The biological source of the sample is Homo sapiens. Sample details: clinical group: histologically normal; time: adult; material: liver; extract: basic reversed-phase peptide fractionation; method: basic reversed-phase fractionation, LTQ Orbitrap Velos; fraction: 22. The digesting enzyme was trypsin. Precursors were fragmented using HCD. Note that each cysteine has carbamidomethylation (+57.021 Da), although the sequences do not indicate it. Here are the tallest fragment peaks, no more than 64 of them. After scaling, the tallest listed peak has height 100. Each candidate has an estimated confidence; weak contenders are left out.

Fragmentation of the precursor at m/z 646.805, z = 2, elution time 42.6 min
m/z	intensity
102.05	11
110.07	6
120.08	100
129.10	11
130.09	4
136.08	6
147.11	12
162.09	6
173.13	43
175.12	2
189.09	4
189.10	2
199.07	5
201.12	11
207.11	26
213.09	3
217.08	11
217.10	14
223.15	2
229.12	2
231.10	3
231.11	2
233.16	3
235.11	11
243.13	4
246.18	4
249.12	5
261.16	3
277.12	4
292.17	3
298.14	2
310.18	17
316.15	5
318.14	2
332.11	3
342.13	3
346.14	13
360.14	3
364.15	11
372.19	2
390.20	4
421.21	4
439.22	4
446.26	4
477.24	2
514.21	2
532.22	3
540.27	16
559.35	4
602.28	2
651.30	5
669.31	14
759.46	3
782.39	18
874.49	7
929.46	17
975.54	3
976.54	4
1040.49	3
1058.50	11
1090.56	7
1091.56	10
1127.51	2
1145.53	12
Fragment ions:
imm F: 120.08
a2: 207.11
y6: 782.39
y2: 310.18
y7: 929.46
y4: 540.27
b2-H2O: 217.10
y5: 669.31
b3-H2O: 346.14
y9: 1145.53
y1: 147.11
int SQ[Deamidated]: 217.08
y1-H2O: 129.10
y8: 1058.50
b3: 364.15
b2: 235.11
imm E: 102.05
imm Y: 136.08
y5-H2O: 651.30
int Q[Deamidated]F-CO: 249.12
int SQ[Deamidated]-H2O: 199.07
y3-H2O: 421.21
int SQ[Deamidated]-CO: 189.09
y3: 439.22
int Q[Deamidated]F: 277.12
int Q[Deamidated]FL: 390.20
y1-NH3: 130.09
int LE: 243.13
int ETE-H2O: 342.13
int ETE: 360.14
int ET: 231.10
y8-H2O: 1040.49
int FL-CO: 233.16
int FL: 261.16
int ET-H2O: 213.09
y2-H2O: 292.17
int SQ[Deamidated]FL: 477.24
Interpretation: FSQ[Deamidated]FLETEYK
Estimated probability: 99%
Modified residues: deamidation on Q3
Formula: C61H85N11O20
Calculated mass: 1291.5972 Da
Matched intensity: 73%
Species: Homo sapiens
Neutral mass: 1291.595 Da